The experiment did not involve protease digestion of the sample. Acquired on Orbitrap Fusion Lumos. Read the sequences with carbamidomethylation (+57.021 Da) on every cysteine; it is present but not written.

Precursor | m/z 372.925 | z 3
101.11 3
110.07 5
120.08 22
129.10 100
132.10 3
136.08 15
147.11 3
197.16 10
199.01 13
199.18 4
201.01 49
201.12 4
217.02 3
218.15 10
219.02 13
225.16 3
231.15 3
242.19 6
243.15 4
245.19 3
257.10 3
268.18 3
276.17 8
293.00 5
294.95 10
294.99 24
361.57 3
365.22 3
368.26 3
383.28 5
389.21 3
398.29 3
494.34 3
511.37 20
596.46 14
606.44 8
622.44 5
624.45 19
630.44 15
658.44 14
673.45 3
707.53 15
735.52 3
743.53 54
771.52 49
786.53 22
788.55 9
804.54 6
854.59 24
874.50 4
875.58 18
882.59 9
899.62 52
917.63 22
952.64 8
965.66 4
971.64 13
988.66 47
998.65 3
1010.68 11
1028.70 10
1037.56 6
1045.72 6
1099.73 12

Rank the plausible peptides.
KLLRKIFKA
Reliability: near certain, 99%

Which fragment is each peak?
y2 218.15, y3 365.22, y7 875.58, y8 988.66, b2 242.19, b4 511.37, b7 899.62, y2-NH3 201.12, y8-NH3 971.64, b2-NH3 225.16, b4-NH3 494.34, b5-NH3 622.44, b6-NH3 735.52, b6-NH3^2 368.26, b7-NH3 882.59, b8-NH3 1010.68, a1 101.11, int LLR 383.28, int LRK 398.29, imm F 120.08

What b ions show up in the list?
b2, b4 and b7.